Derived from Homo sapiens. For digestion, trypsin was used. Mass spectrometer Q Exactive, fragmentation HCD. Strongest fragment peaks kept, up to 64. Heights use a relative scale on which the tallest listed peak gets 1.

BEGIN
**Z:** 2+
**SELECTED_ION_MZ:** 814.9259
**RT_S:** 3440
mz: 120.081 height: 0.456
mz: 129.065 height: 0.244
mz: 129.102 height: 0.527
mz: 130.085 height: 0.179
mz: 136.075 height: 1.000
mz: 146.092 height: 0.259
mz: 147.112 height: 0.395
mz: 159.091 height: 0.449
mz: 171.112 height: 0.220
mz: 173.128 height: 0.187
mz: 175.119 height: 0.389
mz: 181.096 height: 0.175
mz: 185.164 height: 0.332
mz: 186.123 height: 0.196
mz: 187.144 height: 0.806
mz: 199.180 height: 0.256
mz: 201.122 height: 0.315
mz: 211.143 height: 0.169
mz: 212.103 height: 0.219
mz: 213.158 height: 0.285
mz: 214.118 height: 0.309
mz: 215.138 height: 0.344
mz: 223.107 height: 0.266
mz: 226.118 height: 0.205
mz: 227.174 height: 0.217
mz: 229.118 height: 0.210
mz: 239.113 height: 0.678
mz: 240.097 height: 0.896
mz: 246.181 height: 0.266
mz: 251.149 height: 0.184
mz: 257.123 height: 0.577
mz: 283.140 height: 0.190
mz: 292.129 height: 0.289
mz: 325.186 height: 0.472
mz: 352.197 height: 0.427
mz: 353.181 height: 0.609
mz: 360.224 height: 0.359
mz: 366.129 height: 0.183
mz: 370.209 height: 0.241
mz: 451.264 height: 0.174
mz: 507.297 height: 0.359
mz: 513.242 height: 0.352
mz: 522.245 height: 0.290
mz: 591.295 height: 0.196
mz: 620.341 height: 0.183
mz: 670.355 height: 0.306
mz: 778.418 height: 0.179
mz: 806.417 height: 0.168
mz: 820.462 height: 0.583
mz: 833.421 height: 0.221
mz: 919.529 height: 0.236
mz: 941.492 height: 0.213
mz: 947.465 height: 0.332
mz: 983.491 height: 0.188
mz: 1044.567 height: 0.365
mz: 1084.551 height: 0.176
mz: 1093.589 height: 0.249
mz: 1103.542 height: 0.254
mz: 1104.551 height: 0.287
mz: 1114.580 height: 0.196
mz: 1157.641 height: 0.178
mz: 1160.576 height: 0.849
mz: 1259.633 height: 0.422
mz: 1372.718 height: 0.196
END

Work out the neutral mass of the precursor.
Result 1627.837 Da; calc: (m/z − 1.00728) × 2.

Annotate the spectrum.
147.11 is y1+ | 246.18 is y2+ | 360.22 is y3+ | 507.30 is y4+ | 670.36 is y5+ | 833.42 is y6+ | 947.47 is y7+ | 1103.54 is y9+ | 1160.58 is y10+ | 1259.63 is y11+ | 1372.72 is y12+ | 257.12 is b2+ | 370.21 is b3+ | 129.10 is y1-H2O+ | 130.09 is y1-NH3+ | 239.11 is b2-H2O+ | 240.10 is b2-NH3+ | 352.20 is b3-H2O+ | 353.18 is b3-NH3+ | 451.26 is b4-H2O+ | 778.42 is b8-H2O+ | 941.49 is b9-H2O+ | 1104.55 is b10-H2O+ | 806.42 is p-NH3++ | 185.16 is internal IV-CO | 186.12 is internal VN-CO | 213.16 is internal IV | 214.12 is internal VN | 120.08 is immonium F | 136.08 is immonium Y

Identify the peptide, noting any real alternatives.
QQIVGGVNYYFNVK
Confidence: 99%